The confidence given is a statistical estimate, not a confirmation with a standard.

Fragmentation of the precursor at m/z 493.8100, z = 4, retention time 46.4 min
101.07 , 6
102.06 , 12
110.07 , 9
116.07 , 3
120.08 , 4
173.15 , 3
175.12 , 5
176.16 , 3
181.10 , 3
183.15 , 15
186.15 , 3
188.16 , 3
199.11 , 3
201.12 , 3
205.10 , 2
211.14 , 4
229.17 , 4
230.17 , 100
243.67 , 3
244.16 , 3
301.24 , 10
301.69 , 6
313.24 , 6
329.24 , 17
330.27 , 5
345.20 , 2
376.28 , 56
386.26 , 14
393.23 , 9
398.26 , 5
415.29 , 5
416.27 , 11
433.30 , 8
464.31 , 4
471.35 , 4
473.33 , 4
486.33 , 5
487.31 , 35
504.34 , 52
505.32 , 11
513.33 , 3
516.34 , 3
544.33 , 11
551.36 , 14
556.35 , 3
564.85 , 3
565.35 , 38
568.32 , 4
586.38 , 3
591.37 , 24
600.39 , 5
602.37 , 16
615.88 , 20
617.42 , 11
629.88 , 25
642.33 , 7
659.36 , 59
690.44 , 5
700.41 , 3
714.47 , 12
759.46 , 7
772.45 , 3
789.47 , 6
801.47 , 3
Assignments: intact tag (230.17); b4 (659.36); y1 (376.28); y2 (504.34); b6 2+ (565.35); y2-NH3 (487.31); b7 2+ (629.88); b1 (329.24); internal-PL-CO (183.15); E immonium (102.06); y4 (714.47); b2 (416.27); y3 (617.42); b3 (544.33); a1 (301.24); b4-NH3 (642.33); Q immonium (101.07); y2-H2O (486.33); b2-H2O (398.26); y3-NH3 (600.39); internal-PL (211.14); internal-LK(tmt) (471.35); internal-DLK(tmt) (586.38); a3 (516.34); b6-H2O 2+ (556.35); y2-NH3 2+ (244.16); b5 (772.45)
ID: (tmt)-VSQDLK(tmt)EPLQK(tmt) (confident)
Modifications: a TMT 6/10/11-plex tag on the N-terminus, a TMT 6/10/11-plex tag on K6 and a TMT 6/10/11-plex tag on K11 | Calculated mass: 1971.1973 Da | Error: +6.9 ppm | Matched intensity: 69% | Source protein: Bcl-2-like protein 13 (Bcl2l13, P59017) | Protein positions: 108-118 | Protein's organism: Mus musculus | Order not shown by the fragments: none

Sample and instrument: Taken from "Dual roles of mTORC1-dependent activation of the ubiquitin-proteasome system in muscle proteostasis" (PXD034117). The sample derives from Mus musculus. The sample: material: skeletal muscle. Digest: trypsin. Measurements were performed with Q Exactive HF as the instrument.